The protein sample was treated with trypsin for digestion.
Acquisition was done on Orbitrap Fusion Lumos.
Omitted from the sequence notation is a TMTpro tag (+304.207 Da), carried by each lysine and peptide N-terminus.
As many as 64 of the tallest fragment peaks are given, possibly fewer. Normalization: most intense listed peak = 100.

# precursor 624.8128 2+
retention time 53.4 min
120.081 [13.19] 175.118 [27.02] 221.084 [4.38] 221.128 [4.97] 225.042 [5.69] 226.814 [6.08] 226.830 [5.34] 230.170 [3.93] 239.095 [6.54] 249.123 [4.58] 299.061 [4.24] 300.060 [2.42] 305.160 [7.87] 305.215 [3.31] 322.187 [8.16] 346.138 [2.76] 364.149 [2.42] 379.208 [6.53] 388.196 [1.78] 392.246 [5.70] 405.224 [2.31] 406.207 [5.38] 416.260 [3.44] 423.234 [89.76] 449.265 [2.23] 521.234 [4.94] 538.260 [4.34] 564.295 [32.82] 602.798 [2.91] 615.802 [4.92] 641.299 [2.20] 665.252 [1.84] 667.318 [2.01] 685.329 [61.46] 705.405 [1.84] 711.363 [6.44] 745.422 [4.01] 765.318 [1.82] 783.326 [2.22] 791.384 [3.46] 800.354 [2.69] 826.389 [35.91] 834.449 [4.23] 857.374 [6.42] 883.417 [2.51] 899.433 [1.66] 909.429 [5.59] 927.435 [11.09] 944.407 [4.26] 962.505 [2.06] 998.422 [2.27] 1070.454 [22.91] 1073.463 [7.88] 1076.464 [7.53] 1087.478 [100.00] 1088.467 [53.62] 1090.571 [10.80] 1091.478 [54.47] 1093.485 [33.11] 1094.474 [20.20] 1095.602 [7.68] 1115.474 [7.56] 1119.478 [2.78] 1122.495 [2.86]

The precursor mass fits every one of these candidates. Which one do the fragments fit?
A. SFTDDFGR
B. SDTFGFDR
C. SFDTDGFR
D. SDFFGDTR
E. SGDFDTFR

The answer is E, SGDFDTFR. Totals of matched b and y ions: 4 for A, 4 for B, 6 for C, 3 for D and 13 for E.

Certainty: confident, 99%
Explained peaks:
423.234: y3
685.329: y5
826.389: b5
564.295: b3
175.118: y1
120.081: F immonium
927.435: b6
322.187: y2
305.160: y2-NH3
711.363: b4
857.374: y7
392.246: b1
909.429: b6-H2O
406.207: y3-NH3
221.128: int. TF-CO
521.234: y4-NH3
615.802: precursor-H2O(2+)
249.123: int. TF
538.260: y4
305.215: tag ion
346.138: int. FDT-H2O
800.354: y6
364.149: int. FDT
405.224: y3-H2O
449.265: b2
783.326: y6-NH3
667.318: y5-H2O
Likely co-fragmented peptide: AESLEQLR, 2+, precursor 625.36. Ions: y3 416.260, b4 705.405, y6 745.422, b5 834.449, b6 962.505